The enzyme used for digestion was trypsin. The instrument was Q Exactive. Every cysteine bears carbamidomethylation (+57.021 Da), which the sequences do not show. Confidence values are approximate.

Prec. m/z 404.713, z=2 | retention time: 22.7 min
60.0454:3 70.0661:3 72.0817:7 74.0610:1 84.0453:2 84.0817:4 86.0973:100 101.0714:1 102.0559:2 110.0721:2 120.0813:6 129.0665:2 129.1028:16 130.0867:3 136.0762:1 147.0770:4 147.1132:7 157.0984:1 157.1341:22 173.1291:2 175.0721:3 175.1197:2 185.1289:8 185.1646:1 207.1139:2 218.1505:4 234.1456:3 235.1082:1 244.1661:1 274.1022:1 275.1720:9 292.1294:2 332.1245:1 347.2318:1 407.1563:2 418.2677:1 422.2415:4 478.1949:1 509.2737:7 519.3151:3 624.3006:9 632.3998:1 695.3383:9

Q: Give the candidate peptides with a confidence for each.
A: LADSFGAK
Assignment confidence: 99%

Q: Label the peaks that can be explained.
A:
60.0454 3 imm. S
70.0661 3 unassigned
72.0817 7 unassigned
74.0610 1 unassigned
84.0453 2 unassigned
84.0817 4 imm. K-NH3
86.0973 100 imm. L/I
101.0714 1 internal-GA-CO
102.0559 2 unassigned
110.0721 2 unassigned
120.0813 6 imm. F
129.0665 2 internal-GA
129.1028 16 y1-H2O
130.0867 3 y1-NH3
136.0762 1 unassigned
147.0770 4 unassigned
147.1132 7 y1
157.0984 1 unassigned
157.1341 22 a2
173.1291 2 unassigned
175.0721 3 unassigned
175.1197 2 unassigned
185.1289 8 b2
185.1646 1 unassigned
207.1139 2 internal-SF-CO
218.1505 4 y2
234.1456 3 unassigned
235.1082 1 internal-SF
244.1661 1 unassigned
274.1022 1 internal-ADS
275.1720 9 y3
292.1294 2 internal-SFG
332.1245 1 unassigned
347.2318 1 unassigned
407.1563 2 internal-DSFG
418.2677 1 unassigned
422.2415 4 y4
478.1949 1 unassigned
509.2737 7 y5
519.3151 3 unassigned
624.3006 9 y6
632.3998 1 unassigned
695.3383 9 y7

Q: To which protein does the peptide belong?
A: 3'(2'),5'-bisphosphate nucleotidase (FUG_LOCUS425975, A0A2H3HLV9, Gibberella zeae), residues 244 to 251.

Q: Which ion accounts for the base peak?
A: m/z 86.0973 represents imm. L/I, namely the immonium ion of leucine or isoleucine.